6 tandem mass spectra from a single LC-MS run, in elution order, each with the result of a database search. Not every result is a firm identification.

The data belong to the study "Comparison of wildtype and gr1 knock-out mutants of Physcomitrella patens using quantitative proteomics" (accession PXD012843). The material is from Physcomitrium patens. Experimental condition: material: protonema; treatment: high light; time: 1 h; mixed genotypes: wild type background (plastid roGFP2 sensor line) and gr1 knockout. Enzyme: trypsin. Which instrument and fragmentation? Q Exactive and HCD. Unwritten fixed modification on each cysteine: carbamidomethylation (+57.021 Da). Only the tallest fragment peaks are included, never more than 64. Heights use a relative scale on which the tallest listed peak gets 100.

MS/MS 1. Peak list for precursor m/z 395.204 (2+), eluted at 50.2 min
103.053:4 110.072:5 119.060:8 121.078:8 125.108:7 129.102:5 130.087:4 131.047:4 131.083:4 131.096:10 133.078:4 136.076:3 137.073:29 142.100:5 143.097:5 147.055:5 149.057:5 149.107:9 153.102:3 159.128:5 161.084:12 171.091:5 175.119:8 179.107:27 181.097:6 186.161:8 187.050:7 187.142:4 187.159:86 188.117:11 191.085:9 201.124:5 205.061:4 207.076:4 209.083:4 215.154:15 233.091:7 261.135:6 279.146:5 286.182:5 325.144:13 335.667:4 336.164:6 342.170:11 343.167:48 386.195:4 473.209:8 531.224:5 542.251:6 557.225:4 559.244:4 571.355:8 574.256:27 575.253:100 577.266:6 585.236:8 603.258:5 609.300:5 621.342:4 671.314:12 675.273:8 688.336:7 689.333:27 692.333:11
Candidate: unassigned

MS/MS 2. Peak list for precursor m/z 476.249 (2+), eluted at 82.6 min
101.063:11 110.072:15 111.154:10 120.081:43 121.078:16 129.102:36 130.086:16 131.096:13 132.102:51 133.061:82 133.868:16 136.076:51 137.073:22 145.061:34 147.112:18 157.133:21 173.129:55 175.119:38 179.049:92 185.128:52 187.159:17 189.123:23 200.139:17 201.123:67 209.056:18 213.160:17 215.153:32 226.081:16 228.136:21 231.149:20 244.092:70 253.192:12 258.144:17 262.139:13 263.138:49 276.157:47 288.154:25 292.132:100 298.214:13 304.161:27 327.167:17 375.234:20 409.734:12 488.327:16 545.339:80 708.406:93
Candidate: DQYGLVTR
Match confidence: 0.85
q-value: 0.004
Residues whose order the peaks leave open: D1-Q2, V6-T7
Assigned peaks:
101.063 11 n/a
110.072 15 n/a
111.154 10 n/a
120.081 43 n/a
121.078 16 n/a
129.102 36 n/a
130.086 16 n/a
131.096 13 n/a
132.102 51 n/a
133.061 82 n/a
133.868 16 n/a
136.076 51 immonium Y
137.073 22 n/a
145.061 34 n/a
147.112 18 n/a
157.133 21 n/a
173.129 55 n/a
175.119 38 y1
179.049 92 n/a
185.128 52 n/a
187.159 17 n/a
189.123 23 n/a
200.139 17 n/a
201.123 67 n/a
209.056 18 n/a
213.160 17 n/a
215.153 32 n/a
226.081 16 b2-18
228.136 21 n/a
231.149 20 n/a
244.092 70 b2
253.192 12 n/a
258.144 17 n/a
262.139 13 n/a
263.138 49 n/a
276.157 47 n/a
288.154 25 n/a
292.132 100 n/a
298.214 13 n/a
304.161 27 n/a
327.167 17 n/a
375.234 20 y3
409.734 12 y7-18^2
488.327 16 y4
545.339 80 y5
708.406 93 y6

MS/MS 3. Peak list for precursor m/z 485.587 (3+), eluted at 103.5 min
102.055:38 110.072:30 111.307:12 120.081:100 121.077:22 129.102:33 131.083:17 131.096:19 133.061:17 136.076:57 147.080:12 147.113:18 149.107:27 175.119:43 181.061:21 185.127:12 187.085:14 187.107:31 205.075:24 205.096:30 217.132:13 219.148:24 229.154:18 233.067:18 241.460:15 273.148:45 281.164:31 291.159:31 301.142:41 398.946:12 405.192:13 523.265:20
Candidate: no confident match

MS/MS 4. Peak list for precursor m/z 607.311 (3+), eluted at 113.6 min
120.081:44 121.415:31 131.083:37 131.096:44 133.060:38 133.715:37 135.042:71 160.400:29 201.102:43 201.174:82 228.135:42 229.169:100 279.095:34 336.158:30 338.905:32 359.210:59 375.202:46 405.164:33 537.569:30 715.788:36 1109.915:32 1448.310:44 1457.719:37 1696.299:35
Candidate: no reliable match

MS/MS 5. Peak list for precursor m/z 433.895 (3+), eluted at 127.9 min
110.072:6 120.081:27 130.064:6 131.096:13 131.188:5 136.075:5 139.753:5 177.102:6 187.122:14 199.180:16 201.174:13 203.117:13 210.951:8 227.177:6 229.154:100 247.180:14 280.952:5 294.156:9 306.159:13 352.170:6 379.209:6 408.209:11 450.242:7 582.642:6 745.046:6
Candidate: EELILDHAFGR
Match confidence: 0.80
Assigned peaks:
110.072 6 immonium H
120.081 27 immonium F
130.064 6 n/a
131.096 13 n/a
131.188 5 n/a
136.075 5 n/a
139.753 5 n/a
177.102 6 n/a
187.122 14 n/a
199.180 16 n/a
201.174 13 n/a
203.117 13 n/a
210.951 8 n/a
227.177 6 n/a
229.154 100 n/a
247.180 14 n/a
280.952 5 n/a
294.156 9 y5^2
306.159 13 n/a
352.170 6 n/a
379.209 6 y3
408.209 11 y7^2
450.242 7 y4
582.642 6 n/a
745.046 6 n/a

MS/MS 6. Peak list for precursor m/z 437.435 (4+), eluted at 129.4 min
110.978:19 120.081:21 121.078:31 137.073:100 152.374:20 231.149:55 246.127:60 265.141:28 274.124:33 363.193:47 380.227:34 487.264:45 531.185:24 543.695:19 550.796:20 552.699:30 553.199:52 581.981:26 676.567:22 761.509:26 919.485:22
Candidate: no confident match